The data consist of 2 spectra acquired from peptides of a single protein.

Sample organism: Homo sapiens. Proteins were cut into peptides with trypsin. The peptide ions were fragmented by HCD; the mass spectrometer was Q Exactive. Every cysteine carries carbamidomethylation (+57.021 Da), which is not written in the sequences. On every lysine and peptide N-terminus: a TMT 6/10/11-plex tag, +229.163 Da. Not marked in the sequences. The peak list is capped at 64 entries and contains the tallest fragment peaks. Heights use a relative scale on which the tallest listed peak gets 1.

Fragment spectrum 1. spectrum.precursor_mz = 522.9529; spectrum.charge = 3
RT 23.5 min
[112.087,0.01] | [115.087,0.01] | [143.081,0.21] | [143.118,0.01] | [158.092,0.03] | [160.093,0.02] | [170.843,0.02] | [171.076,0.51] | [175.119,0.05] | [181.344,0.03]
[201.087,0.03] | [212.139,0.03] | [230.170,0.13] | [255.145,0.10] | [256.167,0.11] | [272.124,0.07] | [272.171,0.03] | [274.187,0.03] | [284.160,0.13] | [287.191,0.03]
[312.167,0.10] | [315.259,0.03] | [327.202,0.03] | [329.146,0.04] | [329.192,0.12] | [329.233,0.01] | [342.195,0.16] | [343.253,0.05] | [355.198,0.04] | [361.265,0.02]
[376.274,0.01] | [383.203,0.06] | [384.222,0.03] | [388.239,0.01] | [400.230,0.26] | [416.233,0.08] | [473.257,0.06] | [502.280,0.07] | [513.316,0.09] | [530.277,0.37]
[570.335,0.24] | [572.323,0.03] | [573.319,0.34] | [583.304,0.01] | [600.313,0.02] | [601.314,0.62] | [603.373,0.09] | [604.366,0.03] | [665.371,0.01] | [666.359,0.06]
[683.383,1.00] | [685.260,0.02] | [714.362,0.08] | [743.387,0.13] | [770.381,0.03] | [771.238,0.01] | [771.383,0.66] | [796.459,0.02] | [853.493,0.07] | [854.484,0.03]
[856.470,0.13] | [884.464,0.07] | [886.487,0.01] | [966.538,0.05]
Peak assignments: y1 +R at 175.119, y2 +P at 272.171, y3 +G at 329.192, y4 +A at 400.230, y5 +I at 513.316, y6 +G at 570.335, y7 +P[Oxidation] at 683.383, y7++ at 342.195, y8 +L at 796.459, y9 +G at 853.493, y10 +P[Oxidation] at 966.538, b1 +G at 287.191, b2 +E at 416.233, b3 +G at 473.257, b4 +G at 530.277, b5 +A at 601.314, b6 +P[Oxidation] at 714.362, b7 +G at 771.383, b8 +L at 884.464, y1-NH3 at 158.092, y2-NH3 at 255.145, y3-NH3 at 312.167, y4-NH3 at 383.203, y7-NH3 at 666.359, b5-H2O at 583.304, a2 at 388.239, a4 at 502.280, a5 at 573.319, a7 at 743.387, a8 at 856.470, P[Oxidation]G-CO internal at 143.081, P[Oxidation]G internal at 171.076, P[Oxidation]GL internal at 284.160, AP[Oxidation]GL internal at 355.198, imm(R-NH3) at 112.087, whole tag at 230.170
Candidates, best first:
1. GEGGAP[Oxidation]GLP[Oxidation]GIAGPR 0.90

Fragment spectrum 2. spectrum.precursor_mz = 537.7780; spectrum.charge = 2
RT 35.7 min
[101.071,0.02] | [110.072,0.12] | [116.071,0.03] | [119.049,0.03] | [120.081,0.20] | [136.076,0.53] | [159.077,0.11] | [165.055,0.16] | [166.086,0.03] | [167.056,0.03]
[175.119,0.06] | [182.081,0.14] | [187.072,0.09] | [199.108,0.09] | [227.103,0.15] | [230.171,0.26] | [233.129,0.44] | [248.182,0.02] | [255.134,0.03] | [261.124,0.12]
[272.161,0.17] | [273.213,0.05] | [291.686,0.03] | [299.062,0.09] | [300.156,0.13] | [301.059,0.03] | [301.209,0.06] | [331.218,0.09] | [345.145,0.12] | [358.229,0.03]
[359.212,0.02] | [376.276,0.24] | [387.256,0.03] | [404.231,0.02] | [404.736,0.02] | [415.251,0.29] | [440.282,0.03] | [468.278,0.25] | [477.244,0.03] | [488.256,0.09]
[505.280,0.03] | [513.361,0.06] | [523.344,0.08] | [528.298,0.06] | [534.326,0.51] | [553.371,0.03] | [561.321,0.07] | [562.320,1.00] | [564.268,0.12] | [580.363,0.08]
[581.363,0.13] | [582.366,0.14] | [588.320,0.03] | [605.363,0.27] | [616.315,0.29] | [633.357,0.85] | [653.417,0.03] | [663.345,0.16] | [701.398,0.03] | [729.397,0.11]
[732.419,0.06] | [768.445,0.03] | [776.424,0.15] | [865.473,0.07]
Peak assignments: y1 +Y at 182.081, y2 +Y at 345.145, b1 +A at 301.209, b2 +G at 358.229, b3 +G at 415.251, b4 +F at 562.320, b5 +A at 633.357, a1 at 273.213, a3 at 387.256, a4 at 534.326, a5 at 605.363, imm(F) at 120.081, imm(Y) at 136.076, whole tag at 230.171
Candidates, best first:
1. AGGFAPYY 0.99

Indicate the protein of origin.
Collagen alpha-1(III) chain (COL3A1, P02461).

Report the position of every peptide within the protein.
GEGGAPGLPGIAGPR (780-794), AGGFAPYY (1213-1220).

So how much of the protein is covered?
2% (23 of 1466 residues).